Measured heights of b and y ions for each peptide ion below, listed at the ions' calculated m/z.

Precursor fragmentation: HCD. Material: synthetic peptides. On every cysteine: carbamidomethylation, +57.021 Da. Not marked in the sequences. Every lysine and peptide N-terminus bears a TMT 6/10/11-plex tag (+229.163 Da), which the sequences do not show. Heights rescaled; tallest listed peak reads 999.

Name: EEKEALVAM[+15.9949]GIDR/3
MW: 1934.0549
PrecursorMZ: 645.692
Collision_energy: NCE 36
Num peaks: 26
175.119 999 y1
290.146 44 y2
359.213 155 b1
403.230 22 y3
423.260 78 b3²⁺
460.251 211 y4
487.782 411 b4²⁺
523.300 577 b5²⁺
579.842 866 b6²⁺
607.287 22 y5
629.376 688 b7²⁺
664.895 511 b8²⁺
678.324 44 y6
724.411 22 y11²⁺
738.413 44 b9²⁺
766.923 78 b10²⁺
788.932 22 y12²⁺
823.465 22 b11²⁺
880.979 111 b12²⁺
890.476 311 y8
961.514 33 y9
974.556 44 b4
1045.593 44 b5
1158.677 55 b6
1257.745 33 b7
1328.783 22 b8

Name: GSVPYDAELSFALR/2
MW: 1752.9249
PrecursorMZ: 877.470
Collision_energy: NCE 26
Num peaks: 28
175.119 220 y1
287.192 80 b1
288.203 20 y2
359.240 20 y3
374.224 210 b2
473.292 999 b3
506.309 30 y4
570.345 10 b4
593.341 40 y5
641.327 30 y11²⁺
706.425 170 y6
733.408 50 b5
734.378 20 y13²⁺
835.467 40 y7
848.435 679 b6
906.504 619 y8
919.472 30 b7
1021.531 40 y9
1048.515 130 b8
1161.599 40 b9
1184.595 20 y10
1248.631 20 b10
1281.647 559 y11
1380.716 40 y12
1395.699 10 b11
1466.736 40 b12
1467.748 50 y13
1579.821 60 b13

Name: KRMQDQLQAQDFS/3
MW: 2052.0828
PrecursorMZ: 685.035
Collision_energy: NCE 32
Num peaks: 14
106.050 50 y1
253.118 270 y2
294.218 20 b1²⁺
368.145 30 y3
496.204 40 y4
501.818 30 b4²⁺
559.331 759 b5²⁺
623.361 380 b6²⁺
679.903 519 b7²⁺
743.932 999 b8²⁺
779.450 460 b9²⁺
843.480 260 b10²⁺
900.993 789 b11²⁺
1117.655 30 b5

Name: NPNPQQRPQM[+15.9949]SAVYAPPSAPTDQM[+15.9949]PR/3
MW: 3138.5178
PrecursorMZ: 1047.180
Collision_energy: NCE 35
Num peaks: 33
175.119 38 y1
272.172 115 y2
344.213 999 b1
441.266 38 b2
532.794 135 b7²⁺
547.266 365 y4
555.309 307 b3
558.261 38 y10²⁺
606.788 365 y11²⁺
645.349 38 b9²⁺
762.383 38 b11²⁺
780.420 58 b5
797.901 154 b12²⁺
847.436 250 b13²⁺
860.393 115 y7
908.479 77 b6
928.967 384 b14²⁺
931.430 38 y8
964.486 461 b15²⁺
1013.012 19 b16²⁺
1018.462 58 y9
1064.580 38 b7
1105.055 19 b18²⁺
1115.515 173 y10
1116.530 96 y20²⁺
1140.573 58 b19²⁺
1212.568 403 y11
1283.605 77 y12
1293.115 19 y23²⁺
1297.137 38 b22²⁺
1398.663 58 y25²⁺
1446.668 58 y13
1927.965 38 b15

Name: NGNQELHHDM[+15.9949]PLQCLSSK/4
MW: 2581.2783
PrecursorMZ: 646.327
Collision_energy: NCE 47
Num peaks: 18
344.213 150 b1
376.276 819 y1
401.235 140 b2
425.541 150 b9³⁺
463.308 490 y2
474.552 80 b10³⁺
511.764 160 b7²⁺
515.278 210 b3
550.340 859 y3
580.294 110 b8²⁺
637.807 999 b9²⁺
643.336 210 b4
663.424 160 y4
711.325 240 b10²⁺
772.379 480 b5
823.455 90 y5
885.463 370 b6
1022.522 180 b7

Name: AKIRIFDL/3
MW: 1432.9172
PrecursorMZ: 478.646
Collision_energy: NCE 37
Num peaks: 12
132.102 434 y1
247.129 434 y2
301.207 174 b1
329.736 999 b2²⁺
386.278 782 b3²⁺
394.197 87 y3
464.329 217 b4²⁺
567.366 174 y7²⁺
594.405 130 b6²⁺
651.919 87 b7²⁺
663.382 43 y5
776.466 87 y6

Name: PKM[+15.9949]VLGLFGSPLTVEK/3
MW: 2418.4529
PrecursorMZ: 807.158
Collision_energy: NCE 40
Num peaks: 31
342.744 143 b2²⁺
376.276 753 y1
416.262 143 b3²⁺
458.289 52 y6²⁺
465.796 221 b4²⁺
505.318 921 y2
522.338 221 b5²⁺
550.849 558 b6²⁺
604.387 661 y3
607.391 298 b7²⁺
680.925 130 b8²⁺
684.481 143 b2
705.434 999 y4
709.436 195 b9²⁺
745.445 13 y12²⁺
752.952 104 b10²⁺
818.518 311 y5
831.516 39 b3
858.020 13 b12²⁺
915.571 791 y6
930.585 39 b4
1002.603 130 y7
1043.669 52 b5
1059.625 298 y8
1100.690 130 b6
1206.693 169 y9
1213.774 52 b7
1319.777 26 y10
1376.799 78 y11
1489.883 39 y12
1504.896 26 b10

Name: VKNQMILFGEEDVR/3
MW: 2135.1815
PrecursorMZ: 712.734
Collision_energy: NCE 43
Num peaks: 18
175.119 330 y1
274.187 999 y2
329.239 70 b1
343.752 30 b2²⁺
389.214 40 y3
400.773 110 b3²⁺
464.803 509 b4²⁺
518.257 30 y4
530.323 360 b5²⁺
586.865 150 b6²⁺
643.407 90 b7²⁺
704.321 40 y6
800.539 20 b3
851.389 50 y7
928.598 30 b4
964.473 40 y8
1059.639 20 b5
1077.557 20 y9

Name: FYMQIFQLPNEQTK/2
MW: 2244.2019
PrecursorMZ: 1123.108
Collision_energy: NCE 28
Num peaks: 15
376.276 166 y1
377.239 166 b1
477.323 83 y2
540.302 166 b2
605.382 166 y3
671.342 166 b3
799.401 333 b4
912.485 416 b5
945.520 999 y6
1058.604 250 y7
1059.553 250 b6
1186.663 166 y8
1187.612 333 b7
1300.696 333 b8
1333.731 166 y9

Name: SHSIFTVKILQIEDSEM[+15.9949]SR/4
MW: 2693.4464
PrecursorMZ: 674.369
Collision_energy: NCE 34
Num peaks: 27
175.119 26 y1
227.634 53 b2²⁺
271.150 210 b3²⁺
327.692 289 b4²⁺
401.226 158 b5²⁺
409.186 26 y3
451.750 105 b6²⁺
453.611 999 b8³⁺
491.306 237 b9³⁺
529.001 26 b10³⁺
538.229 26 y4
541.293 210 b3
625.261 105 y5
654.377 184 b4
679.913 184 b8²⁺
736.456 158 b9²⁺
740.288 184 y6
792.997 131 b10²⁺
801.446 105 b5
847.453 79 y12²⁺
857.027 131 b11²⁺
869.331 158 y7
896.987 26 y13²⁺
947.511 53 y14²⁺
982.415 131 y8
1021.045 79 y15²⁺
1110.473 79 y9

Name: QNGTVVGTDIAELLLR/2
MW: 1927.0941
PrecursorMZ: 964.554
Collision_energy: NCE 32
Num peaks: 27
175.119 551 y1
288.203 80 y2
358.229 712 b1
472.272 368 b2
514.371 448 y4
529.293 161 b3
630.341 368 b4
714.451 103 y6
729.409 723 b5
827.535 999 y7
828.478 746 b6
885.499 138 b7
986.547 126 b8
1043.609 57 y9
1100.631 712 y10
1101.574 941 b9
1199.699 574 y11
1214.658 138 b10
1285.695 115 b11
1298.768 287 y12
1399.816 115 y13
1414.738 356 b12
1456.837 379 y14
1527.822 149 b13
1570.880 574 y15
1640.906 138 b14
1753.990 172 b15

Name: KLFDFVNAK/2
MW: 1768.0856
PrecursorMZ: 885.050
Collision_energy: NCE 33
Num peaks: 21
376.276 539 y1
447.313 300 y2
481.807 80 b4²⁺
555.342 40 b5²⁺
561.356 330 y3
587.428 509 b1
604.876 50 b6²⁺
660.424 120 y4
661.897 100 b7²⁺
697.416 60 b8²⁺
700.512 200 b2
807.493 999 y5
847.581 110 b3
922.520 150 y6
962.608 889 b4
1069.588 180 y7
1109.676 110 b5
1182.672 230 y8
1208.744 160 b6
1322.787 120 b7
1393.824 110 b8

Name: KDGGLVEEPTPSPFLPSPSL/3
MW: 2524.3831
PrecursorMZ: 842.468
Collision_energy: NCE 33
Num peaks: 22
132.102 30 y1
219.134 90 y2
316.187 999 y3
403.219 110 y4
500.271 430 y5
514.829 60 b6²⁺
579.350 90 b7²⁺
587.428 60 b1
613.356 90 y6
643.871 380 b8²⁺
692.398 150 b9²⁺
702.455 120 b2
742.922 430 b10²⁺
834.964 330 b12²⁺
883.490 40 b13²⁺
929.582 60 b5
957.025 260 b14²⁺
1013.567 70 b15²⁺
1028.651 70 b6
1157.693 70 b7
1286.736 200 b8
1484.836 100 b10

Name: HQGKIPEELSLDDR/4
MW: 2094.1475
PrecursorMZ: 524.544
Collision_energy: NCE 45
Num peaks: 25
175.119 699 y1
184.118 80 b1²⁺
248.147 230 b2²⁺
276.658 350 b3²⁺
290.146 839 y2
303.861 330 b4³⁺
341.555 80 b5³⁺
367.229 539 b1
405.173 200 y3
416.920 10 b7³⁺
455.287 999 b4²⁺
495.288 90 b2
511.829 350 b5²⁺
518.257 130 y4
552.309 60 b3
560.356 20 b6²⁺
564.335 50 b11³⁺
605.289 430 y5
624.877 150 b7²⁺
689.398 80 b8²⁺
718.373 140 y6
847.416 90 y7
909.567 20 b4
976.458 50 y8
1073.511 70 y9